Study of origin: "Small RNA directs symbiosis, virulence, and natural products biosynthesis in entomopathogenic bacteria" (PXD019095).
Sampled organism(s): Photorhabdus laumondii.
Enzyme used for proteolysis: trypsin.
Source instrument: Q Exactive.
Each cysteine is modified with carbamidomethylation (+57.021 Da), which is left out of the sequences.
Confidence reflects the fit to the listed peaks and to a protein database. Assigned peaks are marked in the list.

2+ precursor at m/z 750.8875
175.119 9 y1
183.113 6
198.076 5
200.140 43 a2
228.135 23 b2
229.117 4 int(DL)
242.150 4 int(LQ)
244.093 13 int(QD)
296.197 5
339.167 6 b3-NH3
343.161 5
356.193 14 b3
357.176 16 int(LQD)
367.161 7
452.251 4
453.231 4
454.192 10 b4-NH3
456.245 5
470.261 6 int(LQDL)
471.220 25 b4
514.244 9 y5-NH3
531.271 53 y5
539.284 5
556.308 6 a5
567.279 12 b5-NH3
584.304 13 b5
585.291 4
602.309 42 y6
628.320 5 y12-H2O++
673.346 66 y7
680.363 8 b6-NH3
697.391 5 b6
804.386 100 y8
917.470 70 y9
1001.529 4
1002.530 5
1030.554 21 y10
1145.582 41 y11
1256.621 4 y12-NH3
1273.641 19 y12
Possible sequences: {"NLQDLLMAAPAGMR": 0.99}
PTMs: none
Calculated monoisotopic mass: 1499.7589 Da
Error: +1.1 ppm
Intensity explained: 92%
Bonds covered: 9 of 13
Neutral mass: 1499.760 Da